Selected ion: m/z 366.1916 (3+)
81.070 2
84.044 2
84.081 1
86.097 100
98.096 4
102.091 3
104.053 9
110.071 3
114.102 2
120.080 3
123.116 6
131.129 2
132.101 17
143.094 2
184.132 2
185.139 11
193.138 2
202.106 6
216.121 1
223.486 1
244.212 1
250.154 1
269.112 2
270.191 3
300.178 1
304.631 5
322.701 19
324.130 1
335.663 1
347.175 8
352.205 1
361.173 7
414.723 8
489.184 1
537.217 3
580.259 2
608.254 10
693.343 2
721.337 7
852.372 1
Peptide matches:
1. FHDHALMII: confident
PTMs: none; Molecular formula: C51H77N13O12S; Theoretical neutral mass: 1095.5535 Da; Precursor mass error: -0.5 ppm; Intensity explained: 65%; Bonds covered: 5 of 8; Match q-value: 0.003; Source protein: Cytochrome c oxidase subunit 2 (MT-CO2, P00403); Species: Homo sapiens; Neutral mass: 1095.553 Da
Peak identities: 132.101 [y1]; 537.217 [b4]; 269.112 [b4 2+]; 608.254 [b5]; 304.631 [b5 2+]; 721.337 [b6]; 361.173 [b6 2+]; 852.372 [b7]; 580.259 [a5]; 693.343 [a6]; 324.130 [internal DHA]; 86.097 [imm(L/I)]; 104.053 [imm(M)]; 110.071 [imm(H)]; 120.080 [imm(F)]

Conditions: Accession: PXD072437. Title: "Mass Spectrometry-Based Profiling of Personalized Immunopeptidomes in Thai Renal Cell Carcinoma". The sample was taken from Homo sapiens. No protease was used to prepare these peptides. Recorded on Q Exactive HF.